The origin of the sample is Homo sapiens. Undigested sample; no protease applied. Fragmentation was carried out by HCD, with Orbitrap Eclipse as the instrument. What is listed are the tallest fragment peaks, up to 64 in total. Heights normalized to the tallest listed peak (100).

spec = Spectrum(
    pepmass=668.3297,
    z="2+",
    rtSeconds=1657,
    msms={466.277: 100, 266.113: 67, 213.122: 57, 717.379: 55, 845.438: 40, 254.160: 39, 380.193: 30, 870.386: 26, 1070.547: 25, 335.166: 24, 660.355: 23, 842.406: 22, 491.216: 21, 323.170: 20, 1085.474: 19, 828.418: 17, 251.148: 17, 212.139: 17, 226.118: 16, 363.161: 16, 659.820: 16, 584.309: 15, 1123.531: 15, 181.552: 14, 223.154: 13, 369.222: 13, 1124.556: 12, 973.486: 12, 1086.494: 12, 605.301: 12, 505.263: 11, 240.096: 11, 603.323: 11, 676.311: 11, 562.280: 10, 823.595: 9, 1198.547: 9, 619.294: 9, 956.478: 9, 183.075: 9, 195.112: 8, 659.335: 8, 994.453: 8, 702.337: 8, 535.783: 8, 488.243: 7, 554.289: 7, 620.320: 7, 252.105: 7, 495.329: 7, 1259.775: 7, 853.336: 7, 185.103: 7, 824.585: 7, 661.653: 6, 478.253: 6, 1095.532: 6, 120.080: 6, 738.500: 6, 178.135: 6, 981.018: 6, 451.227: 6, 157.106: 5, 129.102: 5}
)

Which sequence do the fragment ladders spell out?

The 2+ precursor at m/z 668.3297 corresponds to a neutral mass of 1334.645 Da.

With water plus a proton (19.018) as the starting point, the y ladder from the C-terminus reads:
y2 213.122: +194.104 = a gap consistent with P + P
y3 369.222: +156.100 = R
y4 466.277: +97.055 = P
y6 660.355: +194.078 = maybe G + H; order not shown
y7 717.379: +57.024 = G
y8 845.438: +128.059 = Q
y9 973.486: +128.048 = Q
y10 1070.547: +97.061 = P
The gap from the last y ion to the whole peptide (MH+) is 265.11, which corresponds to maybe H + Q; order not shown

Starting from a proton (1.007), the b series reads from the N-terminus:
b ion 266.113: +265.106 = maybe H + Q; order not shown
b ion 363.161: +97.048 = P
b ion 491.216: +128.055 = Q
b ion 619.294: +128.078 = Q
b ion 676.311: +57.017 = G
b ion 870.386: +194.075 = maybe G + H; order not shown
b ion 1123.531: +253.145 = maybe P + R; order not shown
Gap from the last b ion to MH+ - H2O: 194.11 = a gap consistent with P + P

Sequence with mass gaps: [gap 265.106]PQQG[gap 194.075]PR[gap 194.104].

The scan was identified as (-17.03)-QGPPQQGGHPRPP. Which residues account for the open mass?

The gap of 265.106 is (-17.03)-QGP, calculated 265.106.
The gap of 194.075 is GH, calculated 194.080.
The gap of 194.104 is PP, calculated 194.106.
The whole peptide comes to 1334.648 Da, against 1334.645 measured.

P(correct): 0.99
Interpreted peaks: 195.112 = y2-H2O, 213.122 = y2, 226.118 = internal PQ, 254.160 = internal PR, 266.113 = b3, 323.170 = internal PPQ, 363.161 = b4, 369.222 = y3, 380.193 = internal GPPQ, 451.227 = internal PPQQ, 466.277 = y4, 491.216 = b5, 535.783 = y10++, 562.280 = b11++, 584.309 = y11++, 619.294 = b6, 659.335 = p-H2O++, 659.820 = p-NH3++, 660.355 = y6, 676.311 = b7, 717.379 = y7, 828.418 = y8-NH3, 845.438 = y8, 870.386 = b9, 956.478 = y9-NH3, 973.486 = y9, 1070.547 = y10, 1123.531 = b11